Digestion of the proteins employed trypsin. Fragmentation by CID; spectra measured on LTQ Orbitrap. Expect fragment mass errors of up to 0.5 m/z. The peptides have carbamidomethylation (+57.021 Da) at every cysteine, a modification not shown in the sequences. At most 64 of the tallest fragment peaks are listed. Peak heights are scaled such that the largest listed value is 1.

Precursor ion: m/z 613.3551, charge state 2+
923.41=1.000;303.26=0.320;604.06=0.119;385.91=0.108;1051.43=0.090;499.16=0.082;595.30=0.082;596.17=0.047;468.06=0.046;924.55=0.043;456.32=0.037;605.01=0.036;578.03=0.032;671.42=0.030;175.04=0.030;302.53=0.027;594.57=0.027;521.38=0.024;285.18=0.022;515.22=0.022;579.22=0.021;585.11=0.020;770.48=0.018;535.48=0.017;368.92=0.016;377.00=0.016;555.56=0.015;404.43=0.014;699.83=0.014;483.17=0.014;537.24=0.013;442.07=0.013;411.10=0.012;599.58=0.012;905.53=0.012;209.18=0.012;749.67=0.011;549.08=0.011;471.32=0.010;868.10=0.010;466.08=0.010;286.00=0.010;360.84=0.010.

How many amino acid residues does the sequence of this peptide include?
11 residues.

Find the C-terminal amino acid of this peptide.
R (arginine).

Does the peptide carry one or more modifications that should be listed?
No modifications to list.

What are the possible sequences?
IAGVDVPRDKR (99%)

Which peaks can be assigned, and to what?
- y1, 175.04
- y2-H2O, 285.18
- y2, 303.26
- y6++, 385.91
- b5, 456.32
- y9++, 521.38
- precursor-H2O++, 604.06
- y5, 671.42
- b9, 923.41
- b9 isotope, 924.55
- b10, 1051.43

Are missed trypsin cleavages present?
Yes, 2: after R8 and K10.